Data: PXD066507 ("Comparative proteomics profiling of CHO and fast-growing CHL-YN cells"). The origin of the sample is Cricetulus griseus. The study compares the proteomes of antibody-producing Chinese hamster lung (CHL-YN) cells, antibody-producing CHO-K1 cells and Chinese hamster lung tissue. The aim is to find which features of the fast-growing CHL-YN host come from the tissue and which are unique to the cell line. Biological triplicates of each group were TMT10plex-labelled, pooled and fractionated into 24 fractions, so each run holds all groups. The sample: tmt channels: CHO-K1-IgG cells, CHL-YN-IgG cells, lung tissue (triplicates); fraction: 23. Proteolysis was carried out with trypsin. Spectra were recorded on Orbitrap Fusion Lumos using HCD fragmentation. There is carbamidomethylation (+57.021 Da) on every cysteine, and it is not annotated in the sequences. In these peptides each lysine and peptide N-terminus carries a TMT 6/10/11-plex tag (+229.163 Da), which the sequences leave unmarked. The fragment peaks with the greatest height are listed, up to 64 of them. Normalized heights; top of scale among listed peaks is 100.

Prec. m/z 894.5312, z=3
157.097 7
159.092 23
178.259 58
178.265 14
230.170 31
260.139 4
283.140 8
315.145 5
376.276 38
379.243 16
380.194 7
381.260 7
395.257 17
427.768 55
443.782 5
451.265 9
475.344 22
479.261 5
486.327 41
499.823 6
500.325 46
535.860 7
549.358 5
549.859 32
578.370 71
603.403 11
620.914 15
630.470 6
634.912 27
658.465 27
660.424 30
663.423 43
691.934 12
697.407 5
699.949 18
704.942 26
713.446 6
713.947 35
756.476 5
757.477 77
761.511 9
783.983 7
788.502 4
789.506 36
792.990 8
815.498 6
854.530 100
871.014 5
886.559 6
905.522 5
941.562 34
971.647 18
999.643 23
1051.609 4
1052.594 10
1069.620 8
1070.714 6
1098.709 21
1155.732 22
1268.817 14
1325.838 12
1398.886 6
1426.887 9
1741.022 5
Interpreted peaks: y1 376.276; y2 475.344; y3 603.403; y4 660.424; y5 757.477; y5 2+ 379.243; y6 854.530; y6 2+ 427.768; y7 941.562; y8 1069.620; b2 658.465; b3 789.506; b3 2+ 395.257; b4 886.559; b4 2+ 443.782; b5 999.643; b5 2+ 500.325; b6 1098.709; b6 2+ 549.859; b7 1155.732; b7 2+ 578.370; b8 1268.817; b8 2+ 634.912; b9 1325.838; b9 2+ 663.423; b10 1426.887; b10 2+ 713.947; b12 1741.022; b12 2+ 871.014; y8-H2O 1051.609; y8-NH3 1052.594; b10-H2O 2+ 704.942; b13-H2O 2+ 905.522; a2 630.470; a3 761.511; a5 971.647; a6 1070.714; a10 1398.886; internal-VG 157.097; internal-PGQ 283.140; internal-WQ 315.145; internal-PPGQ 380.194; internal-PPGQV 479.261; imm(W) 159.092; cleaved tag 230.170
Suggested sequence: AKMPIVGLGTWQSPPGQVK
Probability correct: 0.99
Modified residues: only the fixed ones
Elemental formula: C115[13C]12H208N27[15N]3O30S
Calculated monoisotopic mass: 2680.5707 Da
Share of listed intensity explained: 81%
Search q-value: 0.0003
Source protein: Aldose reductase-related protein 2 (AKR1B8, O08782)
Order taken from the database: A1-K2